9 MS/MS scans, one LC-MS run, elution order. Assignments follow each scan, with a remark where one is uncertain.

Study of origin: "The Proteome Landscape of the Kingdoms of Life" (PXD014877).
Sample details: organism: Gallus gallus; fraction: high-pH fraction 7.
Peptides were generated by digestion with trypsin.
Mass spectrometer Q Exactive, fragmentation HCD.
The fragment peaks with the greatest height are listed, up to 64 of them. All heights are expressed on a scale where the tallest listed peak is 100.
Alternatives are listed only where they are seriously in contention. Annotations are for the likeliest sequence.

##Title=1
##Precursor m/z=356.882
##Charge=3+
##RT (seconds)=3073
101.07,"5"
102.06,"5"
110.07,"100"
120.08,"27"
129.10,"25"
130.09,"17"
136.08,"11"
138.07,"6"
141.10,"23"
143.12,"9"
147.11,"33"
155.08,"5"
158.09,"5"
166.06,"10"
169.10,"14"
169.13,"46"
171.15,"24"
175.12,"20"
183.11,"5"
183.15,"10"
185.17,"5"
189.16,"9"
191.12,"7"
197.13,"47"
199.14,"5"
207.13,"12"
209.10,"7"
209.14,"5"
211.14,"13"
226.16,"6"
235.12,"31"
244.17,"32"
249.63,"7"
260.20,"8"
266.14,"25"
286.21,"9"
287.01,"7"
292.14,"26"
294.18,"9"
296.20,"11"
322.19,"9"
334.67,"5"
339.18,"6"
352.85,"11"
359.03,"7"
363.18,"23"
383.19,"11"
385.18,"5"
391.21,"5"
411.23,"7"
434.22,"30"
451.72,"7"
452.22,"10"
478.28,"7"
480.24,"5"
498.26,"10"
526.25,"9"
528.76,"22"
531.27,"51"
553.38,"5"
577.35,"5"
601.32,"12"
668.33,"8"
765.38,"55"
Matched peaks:
197.13	b2
169.13	a2
147.11	y1
129.10	y1-H2O
130.09	y1-NH3
296.20	b3
526.25	b5
260.20	y2
411.23	b4
Best candidate: VPVDDGLILK (85%)

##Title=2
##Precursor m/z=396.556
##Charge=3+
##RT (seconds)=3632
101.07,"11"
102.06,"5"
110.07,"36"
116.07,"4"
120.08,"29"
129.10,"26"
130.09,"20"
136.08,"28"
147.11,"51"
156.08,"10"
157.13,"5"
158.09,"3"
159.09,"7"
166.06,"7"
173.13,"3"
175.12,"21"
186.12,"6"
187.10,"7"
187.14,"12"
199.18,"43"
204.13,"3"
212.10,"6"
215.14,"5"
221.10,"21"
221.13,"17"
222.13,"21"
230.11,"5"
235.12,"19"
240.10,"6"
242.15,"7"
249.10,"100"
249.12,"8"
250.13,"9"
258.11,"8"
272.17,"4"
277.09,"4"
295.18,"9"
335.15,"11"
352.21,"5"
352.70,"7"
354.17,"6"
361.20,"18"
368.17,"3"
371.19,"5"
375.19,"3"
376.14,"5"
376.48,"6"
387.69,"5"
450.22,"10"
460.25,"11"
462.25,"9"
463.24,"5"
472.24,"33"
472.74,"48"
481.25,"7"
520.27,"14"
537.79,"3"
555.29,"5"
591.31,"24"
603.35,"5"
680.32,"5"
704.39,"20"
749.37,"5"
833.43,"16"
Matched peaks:
472.74	y7-NH3(2+)
199.18	a2
472.24	y7-H2O(2+)
591.31	y4
175.12	y1
704.39	y5
833.43	y6
520.27	y3
335.15	y2
101.07	immonium Q
352.70	y5(2+)
481.25	y7(2+)
371.19	int. IQE
102.06	immonium E
537.79	y8(2+)
158.09	y1-NH3
Best candidate: LIQELAK[+57.0215]C[+57.0215]R (75%)

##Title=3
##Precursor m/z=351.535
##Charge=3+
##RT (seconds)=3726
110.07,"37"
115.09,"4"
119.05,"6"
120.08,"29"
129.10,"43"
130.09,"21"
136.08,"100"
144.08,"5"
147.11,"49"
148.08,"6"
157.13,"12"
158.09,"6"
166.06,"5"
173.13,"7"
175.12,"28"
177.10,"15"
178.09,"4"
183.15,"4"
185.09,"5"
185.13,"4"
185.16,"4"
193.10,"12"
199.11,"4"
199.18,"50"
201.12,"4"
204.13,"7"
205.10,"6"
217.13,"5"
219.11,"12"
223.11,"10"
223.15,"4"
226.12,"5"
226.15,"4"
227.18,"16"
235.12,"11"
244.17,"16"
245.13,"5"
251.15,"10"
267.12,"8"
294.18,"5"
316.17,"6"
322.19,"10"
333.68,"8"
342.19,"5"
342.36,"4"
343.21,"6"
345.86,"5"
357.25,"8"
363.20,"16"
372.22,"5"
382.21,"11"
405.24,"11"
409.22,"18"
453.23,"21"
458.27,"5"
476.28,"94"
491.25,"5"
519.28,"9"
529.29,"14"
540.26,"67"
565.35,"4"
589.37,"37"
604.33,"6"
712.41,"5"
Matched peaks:
147.11	y1
129.10	y1-H2O
110.07	immonium H
120.08	immonium F
130.09	y1-NH3
244.17	y2
405.24	y7(2+)
357.25	y3
226.12	b2-H2O
712.41	y6
345.86	precursor-NH3(3+)
565.35	y5
226.15	y2-H2O
Best candidate: KDPFAHLPK (99%)

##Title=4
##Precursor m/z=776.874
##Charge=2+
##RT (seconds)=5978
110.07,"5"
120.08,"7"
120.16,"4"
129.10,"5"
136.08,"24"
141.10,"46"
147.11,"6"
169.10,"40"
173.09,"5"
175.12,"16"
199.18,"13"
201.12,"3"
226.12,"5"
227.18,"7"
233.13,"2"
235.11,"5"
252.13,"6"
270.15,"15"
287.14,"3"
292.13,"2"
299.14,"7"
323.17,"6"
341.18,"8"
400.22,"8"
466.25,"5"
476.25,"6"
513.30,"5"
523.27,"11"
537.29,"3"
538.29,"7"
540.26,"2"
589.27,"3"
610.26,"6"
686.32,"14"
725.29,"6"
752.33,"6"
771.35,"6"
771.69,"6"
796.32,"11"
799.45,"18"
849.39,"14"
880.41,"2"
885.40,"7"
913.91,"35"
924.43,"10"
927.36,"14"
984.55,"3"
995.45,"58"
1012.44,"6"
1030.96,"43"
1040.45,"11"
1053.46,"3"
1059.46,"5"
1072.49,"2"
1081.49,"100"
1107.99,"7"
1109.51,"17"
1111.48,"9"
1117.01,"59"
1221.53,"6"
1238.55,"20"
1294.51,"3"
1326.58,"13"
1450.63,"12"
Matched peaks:
175.12	y1
927.36	y8
1326.58	y13
199.18	a2
796.32	y7
1040.45	y9
1111.48	y10
227.18	b2
610.26	y5
725.29	y6
1221.53	y12-H2O
513.30	b6
Best candidate: IISGAALMADSSC[+57.0215]TR (90%)

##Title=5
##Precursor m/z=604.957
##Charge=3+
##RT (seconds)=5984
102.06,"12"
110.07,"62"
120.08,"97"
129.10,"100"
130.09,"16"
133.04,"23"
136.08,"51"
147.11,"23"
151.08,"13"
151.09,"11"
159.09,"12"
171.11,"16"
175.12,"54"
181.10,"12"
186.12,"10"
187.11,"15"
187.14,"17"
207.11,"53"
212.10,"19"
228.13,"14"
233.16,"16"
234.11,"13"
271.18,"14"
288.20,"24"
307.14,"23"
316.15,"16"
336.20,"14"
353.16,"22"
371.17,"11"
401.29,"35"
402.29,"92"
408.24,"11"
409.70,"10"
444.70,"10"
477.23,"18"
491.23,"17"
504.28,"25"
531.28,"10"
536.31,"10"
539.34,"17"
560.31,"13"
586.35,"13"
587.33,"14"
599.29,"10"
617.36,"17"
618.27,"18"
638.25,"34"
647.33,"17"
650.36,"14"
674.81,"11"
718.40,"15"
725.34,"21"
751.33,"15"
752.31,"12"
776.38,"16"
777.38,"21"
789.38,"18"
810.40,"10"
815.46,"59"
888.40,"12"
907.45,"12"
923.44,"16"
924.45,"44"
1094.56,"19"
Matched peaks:
129.10	y1-H2O
120.08	immonium F
110.07	immonium H
207.11	a2
638.25	y5
133.04	immonium C(cam)
147.11	y1
307.14	y2
725.34	y12(2+)
789.38	y13(2+)
618.27	y10(2+)
316.15	int. ISD
130.09	y1-NH3
751.33	y6
560.31	b5-NH3
907.45	b8-NH3
102.06	immonium E
888.40	y7
674.81	y11(2+)
444.70	y7(2+)
531.28	b9(2+)
Best candidate: SFKTIFAEHISDEC[+57.0215]K isolated at M+1 (99%)

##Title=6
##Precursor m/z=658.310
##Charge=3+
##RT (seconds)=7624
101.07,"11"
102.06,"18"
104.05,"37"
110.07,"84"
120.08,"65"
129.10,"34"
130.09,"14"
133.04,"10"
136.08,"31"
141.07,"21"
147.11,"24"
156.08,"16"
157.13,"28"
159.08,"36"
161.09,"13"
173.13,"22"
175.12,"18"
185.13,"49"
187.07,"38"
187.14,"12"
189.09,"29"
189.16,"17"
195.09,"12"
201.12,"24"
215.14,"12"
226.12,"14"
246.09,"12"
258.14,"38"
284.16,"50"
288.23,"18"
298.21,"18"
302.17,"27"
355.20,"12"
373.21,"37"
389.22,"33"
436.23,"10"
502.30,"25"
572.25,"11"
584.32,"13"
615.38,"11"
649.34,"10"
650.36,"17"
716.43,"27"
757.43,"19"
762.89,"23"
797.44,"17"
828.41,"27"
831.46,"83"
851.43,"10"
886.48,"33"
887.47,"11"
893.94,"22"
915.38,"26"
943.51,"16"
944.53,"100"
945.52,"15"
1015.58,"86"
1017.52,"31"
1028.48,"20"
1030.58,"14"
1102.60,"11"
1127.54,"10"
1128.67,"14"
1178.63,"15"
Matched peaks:
110.07	immonium H
120.08	immonium F
187.07	b2
258.14	int. GSL
104.05	immonium M
159.08	a2
129.10	y1-H2O
828.41	y14(2+)
147.11	y1
762.89	y13(2+)
893.94	y15(2+)
102.06	immonium E
130.09	y1-NH3
1030.58	y9
584.32	y10(2+)
101.07	immonium Q
Best candidate: GEMMDLQ[+0.9840]HGSLFLQTHK (65%)

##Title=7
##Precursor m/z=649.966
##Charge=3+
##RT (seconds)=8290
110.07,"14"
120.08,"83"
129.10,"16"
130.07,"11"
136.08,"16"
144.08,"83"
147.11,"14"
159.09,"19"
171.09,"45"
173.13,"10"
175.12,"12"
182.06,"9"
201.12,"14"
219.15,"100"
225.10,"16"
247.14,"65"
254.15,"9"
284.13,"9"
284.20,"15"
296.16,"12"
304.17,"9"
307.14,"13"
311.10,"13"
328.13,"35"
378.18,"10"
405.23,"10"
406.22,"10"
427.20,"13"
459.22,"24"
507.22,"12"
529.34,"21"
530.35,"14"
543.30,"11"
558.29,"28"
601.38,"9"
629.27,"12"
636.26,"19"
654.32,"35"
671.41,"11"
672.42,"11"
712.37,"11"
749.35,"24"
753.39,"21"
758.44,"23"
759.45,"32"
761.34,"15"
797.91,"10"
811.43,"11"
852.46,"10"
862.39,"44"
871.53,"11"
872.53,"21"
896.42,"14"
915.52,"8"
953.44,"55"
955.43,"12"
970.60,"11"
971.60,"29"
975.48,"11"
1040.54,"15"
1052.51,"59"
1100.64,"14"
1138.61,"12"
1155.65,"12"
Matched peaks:
120.08	immonium F
862.39	y7
159.09	immonium W
225.10	b2
761.34	y6
110.07	immonium H
175.12	y1
629.27	b5
975.48	y8
405.23	y3
Best candidate: SHFEQWGTLTD[-18.0106]C[+57.0215]VVMR (40%)

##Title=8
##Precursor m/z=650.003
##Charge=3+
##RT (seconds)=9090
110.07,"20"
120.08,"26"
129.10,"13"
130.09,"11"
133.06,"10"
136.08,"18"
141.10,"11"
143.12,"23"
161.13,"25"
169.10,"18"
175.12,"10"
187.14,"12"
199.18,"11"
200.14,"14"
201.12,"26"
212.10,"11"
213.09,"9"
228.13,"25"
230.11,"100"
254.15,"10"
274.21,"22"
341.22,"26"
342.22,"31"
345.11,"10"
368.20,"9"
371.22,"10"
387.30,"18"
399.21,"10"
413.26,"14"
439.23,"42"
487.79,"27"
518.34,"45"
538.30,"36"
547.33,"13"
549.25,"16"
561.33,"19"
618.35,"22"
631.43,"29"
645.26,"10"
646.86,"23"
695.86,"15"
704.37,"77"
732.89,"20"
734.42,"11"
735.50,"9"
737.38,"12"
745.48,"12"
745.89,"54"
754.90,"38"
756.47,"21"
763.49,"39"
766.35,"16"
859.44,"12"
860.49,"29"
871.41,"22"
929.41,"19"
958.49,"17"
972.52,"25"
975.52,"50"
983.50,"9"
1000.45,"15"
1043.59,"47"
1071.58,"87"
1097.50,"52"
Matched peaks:
1097.50	y9
439.23	b4
538.30	b5
120.08	immonium F
929.41	y7
136.08	immonium Y
549.25	y9(2+)
766.35	y6
1000.45	y8
734.42	b7-H2O
175.12	y1
254.15	b2
368.20	b3
Best candidate: [+26.0157]-VQNAVITVPAYFNDSQR (90%)

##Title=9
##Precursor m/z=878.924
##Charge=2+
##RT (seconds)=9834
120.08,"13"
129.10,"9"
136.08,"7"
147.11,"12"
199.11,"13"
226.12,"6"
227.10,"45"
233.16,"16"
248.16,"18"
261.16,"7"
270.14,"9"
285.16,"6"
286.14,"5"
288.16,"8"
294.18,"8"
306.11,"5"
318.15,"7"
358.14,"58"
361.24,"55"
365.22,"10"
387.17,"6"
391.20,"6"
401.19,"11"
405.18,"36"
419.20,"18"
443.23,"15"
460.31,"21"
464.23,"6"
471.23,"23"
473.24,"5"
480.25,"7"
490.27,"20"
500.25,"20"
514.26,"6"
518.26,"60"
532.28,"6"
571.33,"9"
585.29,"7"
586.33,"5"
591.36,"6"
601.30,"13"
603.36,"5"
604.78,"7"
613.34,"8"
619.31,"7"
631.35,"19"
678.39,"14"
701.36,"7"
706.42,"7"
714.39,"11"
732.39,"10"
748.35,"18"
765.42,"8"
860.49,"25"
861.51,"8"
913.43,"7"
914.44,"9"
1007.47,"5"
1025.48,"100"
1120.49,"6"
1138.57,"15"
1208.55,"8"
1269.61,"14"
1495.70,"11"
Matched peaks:
1025.48	y9
358.14	int. PEM
471.23	int. PEML
748.35	y13(2+)
233.16	a2
1138.57	y10
1269.61	y11
120.08	immonium F
147.11	y1
1495.70	y13
129.10	y1-H2O
261.16	b2
464.23	y4
286.14	int. PST
1007.47	y9-H2O
Best candidate: LFPEMLPSTFETESK isolated at M+1 (80%)